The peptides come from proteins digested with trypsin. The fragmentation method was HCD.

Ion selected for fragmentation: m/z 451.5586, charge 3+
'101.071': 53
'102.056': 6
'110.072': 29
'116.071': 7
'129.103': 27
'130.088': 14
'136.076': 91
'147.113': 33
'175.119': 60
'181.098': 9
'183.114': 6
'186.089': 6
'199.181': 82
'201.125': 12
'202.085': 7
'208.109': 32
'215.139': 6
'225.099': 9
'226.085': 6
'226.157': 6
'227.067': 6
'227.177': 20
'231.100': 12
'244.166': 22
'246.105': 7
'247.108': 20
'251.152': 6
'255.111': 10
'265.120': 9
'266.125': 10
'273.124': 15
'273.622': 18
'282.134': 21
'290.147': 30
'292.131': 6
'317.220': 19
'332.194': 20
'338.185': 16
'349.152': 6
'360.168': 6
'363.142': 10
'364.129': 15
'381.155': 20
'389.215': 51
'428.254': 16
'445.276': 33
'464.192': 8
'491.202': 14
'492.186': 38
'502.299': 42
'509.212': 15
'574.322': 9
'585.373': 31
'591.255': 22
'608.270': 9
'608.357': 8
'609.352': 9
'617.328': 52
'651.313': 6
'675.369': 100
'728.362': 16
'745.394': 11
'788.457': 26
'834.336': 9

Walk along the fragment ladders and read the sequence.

From precursor m/z 451.5586 and charge 3+, the neutral mass comes to 1351.654 Da.

y series from the C-terminal end, starting value H2O + H+ (19.018):
y1 175.119: +156.101 = R
y2 290.147: +115.028 = D
y3 389.215: +99.068 = V
y4 502.299: +113.084 = L/I
y5 617.328: +115.029 = D
y6 745.394: +128.066 = Q
Gap between the last y ion and the whole peptide (MH+): 607.27 = a gap that this step does not resolve

b series (read from the N-terminus; start 1.007, a proton):
b 381.155: +380.148 = a gap that this step does not resolve
b 509.212: +128.057 = Q

Given the precursor mass, the b ion at 509.212 and the y ion at 745.394 break bonds that are 99.06 apart: V

These singly charged ions give only part of the sequence: {380.148}QVQDLVDR. Each L may be isoleucine.

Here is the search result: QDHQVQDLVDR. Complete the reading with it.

QDH accounts for the 380.148 gap (calc. 380.144).
Calculated mass 1351.648 Da; observed 1351.654 Da.

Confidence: confident
Explained peaks:
175.119,y_1 +R
290.147,y_2 +D
389.215,y_3 +V
502.299,y_4 +L
617.328,y_5 +D
745.394,y_6 +Q
381.155,b_3 +QDH
509.212,b_4 +Q
255.111,b_4 2+
273.124,y_2-NH3
728.362,y_6-NH3
226.085,b_2-H2O
227.067,b_2-NH3
363.142,b_3-H2O
364.129,b_3-NH3
491.202,b_4-H2O
492.186,b_4-NH3
246.105,b_4-H2O 2+
591.255,b_5-NH3
834.336,b_7-NH3
101.071,a_1
110.072,H immonium